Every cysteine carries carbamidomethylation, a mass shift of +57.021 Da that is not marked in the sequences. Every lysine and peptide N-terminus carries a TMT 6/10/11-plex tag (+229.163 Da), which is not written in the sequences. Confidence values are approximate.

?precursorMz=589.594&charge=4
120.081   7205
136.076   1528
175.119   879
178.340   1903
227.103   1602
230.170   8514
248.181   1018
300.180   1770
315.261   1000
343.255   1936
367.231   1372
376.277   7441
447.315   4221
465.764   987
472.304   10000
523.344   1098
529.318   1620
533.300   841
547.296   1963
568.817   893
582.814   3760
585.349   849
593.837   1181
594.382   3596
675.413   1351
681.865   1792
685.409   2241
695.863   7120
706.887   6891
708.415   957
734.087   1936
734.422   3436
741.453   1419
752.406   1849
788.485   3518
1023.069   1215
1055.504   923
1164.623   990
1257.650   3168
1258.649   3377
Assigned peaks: {"120.081": "immonium F", "230.170": "tag ion", "315.261": "a1", "343.255": "b1", "376.277": "y1", "472.304": "b5^2+", "523.344": "y2", "585.349": "b7^2+", "593.837": "y8^2+", "594.382": "y3", "706.887": "y10^2+"}
Best match: LKGADPEETILNAFK plus a sodium ion in place of a proton (+21.982 Da), site not determined (90%)
Taxon: Homo sapiens

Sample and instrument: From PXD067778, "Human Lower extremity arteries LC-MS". Source species: Homo sapiens. Lower extremity artery tissue from amputations; proteins digested and TMT6-labelled, pooled, analysed by LC-MS/MS on a TripleTOF 5600 with a 95 min gradient, two repeat injections. Conditions of this sample: material: lower extremity artery. The protein sample was treated with trypsin for digestion. The instrument was TripleTOF 5600, and the fragmentation method was HCD.